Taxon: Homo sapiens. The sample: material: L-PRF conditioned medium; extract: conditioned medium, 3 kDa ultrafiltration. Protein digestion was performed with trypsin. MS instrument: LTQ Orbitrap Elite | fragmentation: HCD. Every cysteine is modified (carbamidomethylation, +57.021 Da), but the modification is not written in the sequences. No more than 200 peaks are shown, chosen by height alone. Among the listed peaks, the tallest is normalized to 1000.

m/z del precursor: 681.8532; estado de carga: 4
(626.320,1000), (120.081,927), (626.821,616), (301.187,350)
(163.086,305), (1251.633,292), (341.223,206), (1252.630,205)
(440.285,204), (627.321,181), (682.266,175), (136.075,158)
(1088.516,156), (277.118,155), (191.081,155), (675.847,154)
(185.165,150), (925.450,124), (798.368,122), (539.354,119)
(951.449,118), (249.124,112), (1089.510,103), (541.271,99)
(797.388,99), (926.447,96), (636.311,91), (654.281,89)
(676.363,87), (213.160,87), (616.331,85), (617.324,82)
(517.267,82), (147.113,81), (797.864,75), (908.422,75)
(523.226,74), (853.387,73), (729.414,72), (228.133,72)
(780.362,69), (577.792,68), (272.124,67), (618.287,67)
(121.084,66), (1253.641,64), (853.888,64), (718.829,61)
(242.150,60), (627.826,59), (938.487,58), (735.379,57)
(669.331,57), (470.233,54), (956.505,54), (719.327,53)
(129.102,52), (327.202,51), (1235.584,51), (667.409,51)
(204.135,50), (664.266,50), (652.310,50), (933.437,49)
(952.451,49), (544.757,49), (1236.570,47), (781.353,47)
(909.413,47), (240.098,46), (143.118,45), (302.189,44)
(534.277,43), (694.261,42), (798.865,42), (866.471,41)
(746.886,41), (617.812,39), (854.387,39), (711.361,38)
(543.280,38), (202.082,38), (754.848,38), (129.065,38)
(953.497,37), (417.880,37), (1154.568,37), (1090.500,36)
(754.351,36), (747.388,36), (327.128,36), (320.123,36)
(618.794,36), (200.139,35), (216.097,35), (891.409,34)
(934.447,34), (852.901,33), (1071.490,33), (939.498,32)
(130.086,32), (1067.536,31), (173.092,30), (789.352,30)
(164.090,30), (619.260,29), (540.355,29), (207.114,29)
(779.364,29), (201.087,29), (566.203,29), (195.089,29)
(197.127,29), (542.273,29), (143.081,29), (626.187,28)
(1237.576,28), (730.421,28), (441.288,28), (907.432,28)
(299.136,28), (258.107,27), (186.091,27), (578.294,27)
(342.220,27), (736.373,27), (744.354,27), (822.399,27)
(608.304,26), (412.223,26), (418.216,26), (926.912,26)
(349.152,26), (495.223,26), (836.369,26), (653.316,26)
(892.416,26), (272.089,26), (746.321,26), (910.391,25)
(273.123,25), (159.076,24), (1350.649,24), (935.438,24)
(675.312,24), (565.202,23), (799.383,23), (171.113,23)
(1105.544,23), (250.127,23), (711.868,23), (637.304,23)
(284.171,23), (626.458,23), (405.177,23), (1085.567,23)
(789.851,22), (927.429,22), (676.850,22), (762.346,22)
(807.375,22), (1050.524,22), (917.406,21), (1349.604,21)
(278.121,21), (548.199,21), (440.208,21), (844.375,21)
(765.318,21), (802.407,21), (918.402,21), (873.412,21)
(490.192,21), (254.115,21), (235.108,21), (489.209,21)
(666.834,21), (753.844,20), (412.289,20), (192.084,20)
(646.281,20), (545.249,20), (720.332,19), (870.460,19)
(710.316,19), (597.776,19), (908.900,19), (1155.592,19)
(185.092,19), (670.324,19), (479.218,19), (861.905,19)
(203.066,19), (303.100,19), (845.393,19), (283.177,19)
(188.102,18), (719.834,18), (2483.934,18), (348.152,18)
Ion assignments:
120.081: immonium F
121.084: immonium F 13C
129.102: y1-H2O+
130.086: y1-NH3+
143.081: int AA
143.118: int AV-CO
147.113: y1+
171.113: int AV
173.092: int EA-CO
185.092: int PS
185.165: a2+
188.102: int QS-CO
197.127: int VP
200.139: int QV-CO
201.087: int EA
202.082: int SN
203.066: int SD
204.135: y2+
207.114: int SF-CO
213.160: b2+
216.097: int QS
228.133: int QV
235.108: int SF
242.150: int IQ
249.124: int FE-CO
250.127: int FE-CO 13C
254.115: int EAA-H2O
272.124: int EAA
277.118: int FE
278.121: int FE 13C
283.177: y3-H2O+
299.136: int PSN
301.187: y3+
302.189: y3+ 13C
327.202: int QVV
341.223: b3+
348.152: int FEA
412.223: y4-H2O+
412.289: a4+
417.880: y12+++
418.216: y12+++ 13C
440.285: b4+
441.288: b4+ 13C
517.267: y5+
523.226: int PSNSH
534.277: y10++
539.354: b5+
540.355: b5+ 13C
541.271: y16+++
577.792: y11++
578.294: y11++ 13C
616.331: y6+
617.324: y12-H2O++
617.812: y12-NH3++
626.320: y12++
626.821: y12++ 13C
627.321: y12++ 13C2
627.826: y12++ 13C3
636.311: int PSNSHI
667.409: b6+
675.847: y13++
711.361: y14++
711.868: y14++ 13C
729.414: y7+
730.421: y7+ 13C
746.886: y15++
747.388: y15++ 13C
802.407: y16-H2O++
866.471: y8+
938.487: b9-H2O+
939.498: b9-H2O+ 13C
953.497: y9+
956.505: b9+
1050.524: y10-NH3+
1067.536: y10+
1085.567: b10-H2O+
1154.568: y11+
1251.633: y12+
1252.630: y12+ 13C
1253.641: y12+ 13C2
Potential peptides:
1) VIQVVQSDSFEAAVPSNSHIVSEPGK	0.99
Modified residues: none
Molecular formula: C119H190N32O41
Theoretical neutral mass: 2723.3766 Da
Precursor error: +2.6 ppm
Explained intensity: 59%
Bond coverage: 21 of 25
Protein match: CD226 antigen (CD226, Q15762)
Location: 121-146
Species: Homo sapiens
Order taken from the database: V1-I2, S7-S9, S22-E23